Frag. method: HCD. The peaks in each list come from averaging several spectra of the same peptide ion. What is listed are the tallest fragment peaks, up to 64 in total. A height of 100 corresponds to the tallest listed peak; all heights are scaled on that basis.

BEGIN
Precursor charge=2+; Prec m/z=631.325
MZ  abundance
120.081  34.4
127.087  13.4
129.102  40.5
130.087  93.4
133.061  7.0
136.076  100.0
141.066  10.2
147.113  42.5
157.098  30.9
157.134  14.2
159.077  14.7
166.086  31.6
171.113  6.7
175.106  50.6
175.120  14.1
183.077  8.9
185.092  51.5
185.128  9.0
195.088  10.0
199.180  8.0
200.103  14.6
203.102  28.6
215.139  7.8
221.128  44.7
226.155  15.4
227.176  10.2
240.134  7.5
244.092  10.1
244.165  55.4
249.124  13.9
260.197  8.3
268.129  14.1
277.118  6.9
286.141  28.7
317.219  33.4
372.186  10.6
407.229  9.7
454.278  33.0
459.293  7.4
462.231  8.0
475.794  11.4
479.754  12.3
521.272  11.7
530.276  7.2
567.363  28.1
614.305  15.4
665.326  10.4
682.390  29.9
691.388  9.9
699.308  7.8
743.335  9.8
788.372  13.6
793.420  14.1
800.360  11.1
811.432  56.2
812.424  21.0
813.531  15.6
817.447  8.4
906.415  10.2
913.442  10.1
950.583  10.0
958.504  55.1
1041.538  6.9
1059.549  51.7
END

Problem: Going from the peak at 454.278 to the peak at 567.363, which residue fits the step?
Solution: The observed gap, 113.085, agrees with the residue mass of leucine or isoleucine (L/I), 113.084.

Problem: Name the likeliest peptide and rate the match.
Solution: TTTFEDLHGLK, 99%

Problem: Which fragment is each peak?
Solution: y1-NH3 = 130.087, y7 = 811.432, y8 = 958.504, y9 = 1059.549, b2-H2O = 185.092, a2 = 175.106, internal TF-CO = 221.128, y1 = 147.113, y1-H2O = 129.102, Imm-F = 120.081, y3 = 317.219, y4 = 454.278, y6 = 682.390, b3-H2O = 286.141, b2 = 203.102, y5 = 567.363, y7 isotope = 812.424, y7-H2O = 793.420, internal TF = 249.124, y8 2+ = 479.754, y9-H2O 2+ = 521.272, internal HG = 195.088, y2 = 260.197, y9 2+ = 530.276, y9-H2O = 1041.538, internal FE = 277.118, internal GL = 171.113

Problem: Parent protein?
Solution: L-arabinose isomerase (araA, P08202), residues 276 to 286.

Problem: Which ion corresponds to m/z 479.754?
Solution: The peak at m/z 479.754 is y8 2+: the last 8 residues (FEDLHGLK), charge 2+.

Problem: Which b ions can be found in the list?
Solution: b2.

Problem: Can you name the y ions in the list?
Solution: y1, y2, y3, y4, y5, y6, y7, y8 and y9.